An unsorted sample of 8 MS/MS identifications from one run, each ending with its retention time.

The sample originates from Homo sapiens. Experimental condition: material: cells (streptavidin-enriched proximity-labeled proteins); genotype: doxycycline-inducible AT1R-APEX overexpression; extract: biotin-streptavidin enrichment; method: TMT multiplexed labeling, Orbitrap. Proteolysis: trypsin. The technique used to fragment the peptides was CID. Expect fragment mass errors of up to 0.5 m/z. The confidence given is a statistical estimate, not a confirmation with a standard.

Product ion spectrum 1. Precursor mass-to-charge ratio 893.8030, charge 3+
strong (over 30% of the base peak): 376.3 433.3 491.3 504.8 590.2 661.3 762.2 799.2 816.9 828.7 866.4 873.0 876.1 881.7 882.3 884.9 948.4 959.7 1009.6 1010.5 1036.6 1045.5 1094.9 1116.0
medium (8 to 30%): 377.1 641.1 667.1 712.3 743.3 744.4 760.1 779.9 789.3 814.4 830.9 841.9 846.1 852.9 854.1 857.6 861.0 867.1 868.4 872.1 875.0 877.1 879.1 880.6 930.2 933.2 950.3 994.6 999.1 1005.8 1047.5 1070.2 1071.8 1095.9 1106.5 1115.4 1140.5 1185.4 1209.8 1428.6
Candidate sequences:
1. [TMT6plex]-YSTMSPLGSGAFGFVWTAVDK[TMT6plex] (confidence 0.99)
Identified fragments: {"y1": 376.3, "y1 iso1": 377.1, "y2": 491.3, "y3": 590.2, "b11++": 641.1, "y4": 661.3, "b4": 712.3, "b13++": 743.3, "y5": 762.2, "b5": 799.2, "b14++": 816.9, "b15++": 866.4, "a6": 868.4, "y6": 948.4, "b16-H2O++": 950.3, "b16++": 959.7, "b7 or b17++": 1009.6, "b18-H2O++": 1036.6, "b18++": 1045.5, "y7": 1047.5, "b19++": 1094.9, "b12": 1428.6}
Retention time: 101.5 min

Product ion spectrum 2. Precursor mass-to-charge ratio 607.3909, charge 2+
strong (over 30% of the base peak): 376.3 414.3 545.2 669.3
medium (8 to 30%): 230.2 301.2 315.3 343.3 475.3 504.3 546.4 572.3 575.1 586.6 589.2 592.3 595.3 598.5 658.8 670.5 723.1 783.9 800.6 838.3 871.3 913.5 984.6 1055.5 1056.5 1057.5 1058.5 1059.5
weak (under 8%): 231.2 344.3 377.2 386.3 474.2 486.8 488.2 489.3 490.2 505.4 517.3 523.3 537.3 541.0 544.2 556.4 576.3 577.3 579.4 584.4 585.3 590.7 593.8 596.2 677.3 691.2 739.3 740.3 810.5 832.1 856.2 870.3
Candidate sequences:
1. [TMT6plex]-ALMPPVK[TMT6plex] (confidence 0.99)
Identified fragments: {"b1": 301.2, "y1": 376.3, "y1 iso1": 377.2, "a2": 386.3, "b2": 414.3, "y2": 475.3, "a3": 517.3, "b3": 545.2, "y3": 572.3, "parent-H2O++": 598.5, "y4": 669.3, "y4 iso1": 670.5, "b5": 739.3, "y5": 800.6, "a6": 810.5, "y6": 913.5}
Retention time: 42.7 min

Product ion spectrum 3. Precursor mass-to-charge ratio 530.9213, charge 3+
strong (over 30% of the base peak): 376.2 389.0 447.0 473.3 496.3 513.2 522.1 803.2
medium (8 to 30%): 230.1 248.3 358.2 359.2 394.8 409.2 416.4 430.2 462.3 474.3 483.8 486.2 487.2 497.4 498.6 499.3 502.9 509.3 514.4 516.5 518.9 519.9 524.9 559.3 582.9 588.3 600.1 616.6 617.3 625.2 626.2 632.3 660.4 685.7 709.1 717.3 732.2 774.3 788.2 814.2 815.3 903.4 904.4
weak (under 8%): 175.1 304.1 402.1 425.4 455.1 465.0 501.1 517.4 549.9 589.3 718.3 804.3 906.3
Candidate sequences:
1. [TMT6plex]-QQMDAYESPHR (confidence 0.99)
Identified fragments: {"y1": 175.1, "y5-H2O++": 304.1, "b1": 358.2, "y6++": 394.8, "b5++": 402.1, "y3": 409.2, "y7++": 430.2, "b6++": 483.8, "b2": 486.2, "y4": 496.3, "y4 iso1": 497.4, "parent-H2O+++": 524.9, "b3-NH3": 600.1, "b3 or y10++": 617.3, "y5": 625.2, "y5 iso1": 626.2, "b10++": 709.1, "b4": 732.2, "y6": 788.2, "b5": 803.2, "b5 iso1": 804.3}
Retention time: 9.8 min

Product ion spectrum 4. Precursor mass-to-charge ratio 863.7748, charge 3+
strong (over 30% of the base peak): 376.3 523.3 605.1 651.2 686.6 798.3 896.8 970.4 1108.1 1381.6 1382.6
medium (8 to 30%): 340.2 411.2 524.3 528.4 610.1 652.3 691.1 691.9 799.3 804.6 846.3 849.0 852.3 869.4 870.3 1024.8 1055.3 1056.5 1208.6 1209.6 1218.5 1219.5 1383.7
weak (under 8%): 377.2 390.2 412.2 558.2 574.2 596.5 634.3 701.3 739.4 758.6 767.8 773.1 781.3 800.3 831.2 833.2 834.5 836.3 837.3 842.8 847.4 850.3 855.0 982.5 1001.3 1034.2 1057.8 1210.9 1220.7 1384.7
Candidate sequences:
1. [TMT6plex]-FGC[Carbamidomethyl]FQWYYPELAFQFK[TMT6plex] (confidence 0.99)
Identified fragments: {"y1": 376.3, "y2": 523.3, "y2 iso1": 524.3, "b6++": 528.4, "y8++": 605.1, "y3-NH3": 634.3, "y3": 651.2, "y3 iso1": 652.3, "y9++": 686.6, "b8++": 691.1, "y10++": 767.8, "y4-NH3": 781.3, "y4": 798.3, "y4 iso1": 799.3, "b10++": 804.6, "b5 or y5": 869.4, "b12++": 896.8, "b13++": 970.4, "y6": 982.5, "b14-H2O++": 1024.8, "b6": 1055.3, "b6 iso1": 1056.5, "y8": 1208.6, "b7": 1218.5, "b8": 1381.6}
Retention time: 104.8 min

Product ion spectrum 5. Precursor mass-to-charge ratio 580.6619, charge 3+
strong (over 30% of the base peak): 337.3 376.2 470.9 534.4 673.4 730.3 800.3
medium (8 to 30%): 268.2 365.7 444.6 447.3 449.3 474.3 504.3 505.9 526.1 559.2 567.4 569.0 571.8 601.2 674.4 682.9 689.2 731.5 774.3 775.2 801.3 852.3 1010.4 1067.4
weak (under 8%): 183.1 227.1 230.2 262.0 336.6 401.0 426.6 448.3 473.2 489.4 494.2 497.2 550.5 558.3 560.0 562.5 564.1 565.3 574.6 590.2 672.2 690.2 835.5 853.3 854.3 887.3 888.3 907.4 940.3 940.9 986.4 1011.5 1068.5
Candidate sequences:
1. [TMT6plex]-GNAEAQPLGPEAK[TMT6plex] (confidence 0.99)
Identified fragments: {"y4++": 337.3, "y5++": 365.7, "y1": 376.2, "y2": 447.3, "y2 iso1": 448.3, "b7++": 449.3, "y7++": 470.9, "b8++": 505.9, "b9++": 534.4, "y3-H2O": 558.3, "y3-NH3": 559.2, "b4": 601.2, "b5": 672.2, "y4": 673.4, "y4 iso1": 674.4, "b12++": 682.9, "y5": 730.3, "y5 iso1": 731.5, "b6": 800.3, "b6 iso1": 801.3, "b8": 1010.4, "b8 iso1": 1011.5, "b9": 1067.4}
Retention time: 22.0 min

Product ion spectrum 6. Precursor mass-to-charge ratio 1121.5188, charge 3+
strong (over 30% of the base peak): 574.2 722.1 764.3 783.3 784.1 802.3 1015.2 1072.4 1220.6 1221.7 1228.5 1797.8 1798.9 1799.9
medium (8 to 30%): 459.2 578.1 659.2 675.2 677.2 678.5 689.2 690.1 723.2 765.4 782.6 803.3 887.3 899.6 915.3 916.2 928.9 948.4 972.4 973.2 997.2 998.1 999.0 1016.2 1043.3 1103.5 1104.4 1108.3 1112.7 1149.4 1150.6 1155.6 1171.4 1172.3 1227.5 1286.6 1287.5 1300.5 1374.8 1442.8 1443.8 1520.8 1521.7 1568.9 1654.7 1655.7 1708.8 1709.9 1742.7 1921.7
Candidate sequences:
1. [TMT6plex]-SSSSVSPSSNAPGSC[Carbamidomethyl]SPDGVDQQLLDDFHR (confidence 0.99)
Identified fragments: {"y3": 459.2, "y4": 574.2, "b4": 578.1, "b5-H2O or b12++": 659.2, "b5": 677.2, "y5": 689.2, "y12++": 722.1, "b6": 764.3, "b6 iso1": 765.4, "y6": 802.3, "y6 iso1": 803.3, "y7": 915.3, "y7 iso1": 916.2, "b8": 948.4, "y19++": 1072.4, "b10": 1149.4, "b10 iso1": 1150.6, "y21-H2O++": 1155.6, "y9": 1171.4, "b11": 1220.6, "b11 iso1": 1221.7, "y10": 1286.6, "y24++ or b12-NH3": 1300.5, "y14": 1654.7, "y14 iso1": 1655.7, "b16": 1708.8, "b16 iso1": 1709.9}
Retention time: 48.4 min

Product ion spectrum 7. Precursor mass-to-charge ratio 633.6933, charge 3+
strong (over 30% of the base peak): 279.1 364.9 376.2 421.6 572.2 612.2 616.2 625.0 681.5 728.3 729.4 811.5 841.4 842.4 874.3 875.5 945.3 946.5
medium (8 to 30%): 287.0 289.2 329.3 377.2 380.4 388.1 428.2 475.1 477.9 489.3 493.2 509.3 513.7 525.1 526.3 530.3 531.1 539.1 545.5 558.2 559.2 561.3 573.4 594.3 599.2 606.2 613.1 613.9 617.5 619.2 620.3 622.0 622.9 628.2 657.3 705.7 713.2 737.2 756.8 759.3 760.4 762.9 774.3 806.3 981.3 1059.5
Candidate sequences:
1. [TMT6plex]-TNLVALLADFSHVNR (confidence 0.99)
Identified fragments: {"y3": 388.1, "b7++": 477.9, "b8++": 513.7, "y4": 525.1, "a3 or y9++": 530.3, "b3": 558.2, "y5": 612.2, "y5 iso1": 613.1, "y11++": 622.0, "b4": 657.3, "b5": 728.3, "b12++": 756.8, "y6": 759.3, "y6 iso1": 760.4, "b13++": 806.3, "b6": 841.4, "y7": 874.3, "y8": 945.3}
Retention time: 93.3 min

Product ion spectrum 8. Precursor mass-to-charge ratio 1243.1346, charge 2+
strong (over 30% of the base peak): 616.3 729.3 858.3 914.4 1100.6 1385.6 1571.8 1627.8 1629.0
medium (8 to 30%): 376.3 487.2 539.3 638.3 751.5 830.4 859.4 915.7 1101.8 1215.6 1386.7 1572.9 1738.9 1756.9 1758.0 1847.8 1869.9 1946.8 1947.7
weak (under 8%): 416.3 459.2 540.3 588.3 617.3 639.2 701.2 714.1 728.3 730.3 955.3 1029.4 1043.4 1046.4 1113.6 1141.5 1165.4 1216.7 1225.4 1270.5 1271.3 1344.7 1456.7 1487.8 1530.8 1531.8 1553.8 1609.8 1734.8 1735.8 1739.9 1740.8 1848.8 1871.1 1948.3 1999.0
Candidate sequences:
1. [TMT6plex]-EGAEIEPWEDADYLVYK[TMT6plex] (confidence 0.99)
Identified fragments: {"y1": 376.3, "b2": 416.3, "a3": 459.2, "b3": 487.2, "y2": 539.3, "y2 iso1": 540.3, "a4": 588.3, "b4": 616.3, "b4 iso1": 617.3, "y3": 638.3, "y3 iso1": 639.2, "a5": 701.2, "b5": 729.3, "b5 iso1": 730.3, "y4": 751.5, "a6": 830.4, "b6": 858.3, "b6 iso1": 859.4, "y5": 914.4, "b7": 955.3, "y6": 1029.4, "y7": 1100.6, "b8": 1141.5, "y8": 1215.6, "y8 iso1": 1216.7, "b9": 1270.5, "b9 iso1": 1271.3, "y9": 1344.7, "b10": 1385.6, "b10 iso1": 1386.7, "b11": 1456.7, "y10": 1530.8, "y10 iso1": 1531.8, "b12-H2O": 1553.8, "b12": 1571.8, "b12 iso1": 1572.9, "y11-H2O": 1609.8, "y11": 1627.8, "y11 iso1": 1629.0, "b13": 1734.8, "b13 iso1": 1735.8, "y12-H2O": 1738.9, "y12": 1756.9, "y12 iso1": 1758.0, "b14": 1847.8, "b14 iso1": 1848.8, "y13": 1869.9, "y13 iso1": 1871.1, "b15": 1946.8, "b15 iso1": 1947.7, "y14": 1999.0}
Retention time: 75.1 min